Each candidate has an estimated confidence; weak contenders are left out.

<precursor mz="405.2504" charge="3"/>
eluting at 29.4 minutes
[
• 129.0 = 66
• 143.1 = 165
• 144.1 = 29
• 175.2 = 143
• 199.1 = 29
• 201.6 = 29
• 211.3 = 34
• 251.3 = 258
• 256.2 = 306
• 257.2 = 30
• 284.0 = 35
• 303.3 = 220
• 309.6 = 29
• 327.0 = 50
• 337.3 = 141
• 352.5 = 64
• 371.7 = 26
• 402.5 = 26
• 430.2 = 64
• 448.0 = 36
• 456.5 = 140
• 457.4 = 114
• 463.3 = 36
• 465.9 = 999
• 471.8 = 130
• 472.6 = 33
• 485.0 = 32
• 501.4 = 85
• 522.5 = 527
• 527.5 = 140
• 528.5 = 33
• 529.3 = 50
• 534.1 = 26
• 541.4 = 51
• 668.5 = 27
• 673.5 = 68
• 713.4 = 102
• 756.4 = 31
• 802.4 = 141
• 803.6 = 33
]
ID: (+57.02)-LIKEGDVVKR
Confidence: 90%
Competing matches: none
Molecular formula: C53H96N16O16
Calculated mass: 1212.7190 Da
Precursor mass error: +8.5 ppm
Cleavages seen: 8 of 9
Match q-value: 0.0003
Protein: ATP synthase F(1) complex subunit alpha, mitochondrial (Atp5f1a, Q03265)
Position in protein: 124-133
Organism: Mus musculus
Order not fixed by the main ion series: G5-D6
Identified fragments: {"a1": 143.1, "y1": 175.2, "y4(2+)": 251.3, "a2": 256.2, "y2": 303.3, "y6(2+)": 337.3, "y3": 402.5, "b8(2+)": 456.5, "y8(2+)": 465.9, "y4": 501.4, "y9(2+)": 522.5, "b4": 541.4, "y6": 673.5, "b6": 713.4, "y7": 802.4}

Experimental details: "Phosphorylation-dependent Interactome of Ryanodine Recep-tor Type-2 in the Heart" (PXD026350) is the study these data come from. The sample analysed here came from Mus musculus. Sample details: material: heart ventricle lysate. The protease used was trypsin. Acquired on LTQ Orbitrap Discovery with CID. Fragment tolerance: 0.5 m/z.